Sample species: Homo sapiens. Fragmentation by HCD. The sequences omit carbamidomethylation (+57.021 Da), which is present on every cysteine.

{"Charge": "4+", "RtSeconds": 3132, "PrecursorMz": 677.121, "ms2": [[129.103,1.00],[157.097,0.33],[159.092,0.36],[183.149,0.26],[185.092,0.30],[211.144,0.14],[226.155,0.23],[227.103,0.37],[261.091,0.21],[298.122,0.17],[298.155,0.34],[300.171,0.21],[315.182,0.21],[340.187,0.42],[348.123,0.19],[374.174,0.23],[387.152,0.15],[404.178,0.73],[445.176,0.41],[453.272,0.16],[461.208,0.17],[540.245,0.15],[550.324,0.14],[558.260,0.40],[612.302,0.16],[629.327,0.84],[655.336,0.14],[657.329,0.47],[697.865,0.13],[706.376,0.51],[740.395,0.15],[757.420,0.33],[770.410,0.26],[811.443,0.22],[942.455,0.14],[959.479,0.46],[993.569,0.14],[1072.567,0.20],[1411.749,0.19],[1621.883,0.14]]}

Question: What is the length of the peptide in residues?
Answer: The peptide has 24 residues.

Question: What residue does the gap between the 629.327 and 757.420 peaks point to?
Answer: The peaks are 128.093 apart, matching lysine (K) with residue mass 128.095.

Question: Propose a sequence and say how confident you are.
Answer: PSMELVLWKPLPELLSDKPKPSSN [confident, 99%]

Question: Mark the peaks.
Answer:
- 157.097: a2
- 159.092: Imm-W
- 183.149: internal PL-CO
- 185.092: b2
- 211.144: internal PL
- 226.155: internal KP
- 227.103: internal PE
- 261.091: internal ME
- 298.122: b3-H2O
- 300.171: internal LW
- 315.182: internal WK
- 340.187: internal LPE
- 348.123: internal SME
- 374.174: internal MEL
- 387.152: y4-NH3
- 404.178: y4
- 445.176: b4
- 453.272: internal LPEL
- 461.208: internal SMEL
- 540.245: b5-H2O
- 550.324: internal PLPEL
- 558.260: b5
- 612.302: y6-NH3
- 629.327: y6
- 657.329: b6
- 697.865: y13-NH3 2+
- 706.376: y13 2+
- 740.395: y7-NH3
- 757.420: y7
- 770.410: b7
- 811.443: y15 2+
- 942.455: y9-NH3
- 959.479: y9
- 1072.567: y10
- 1411.749: y13
- 1621.883: y15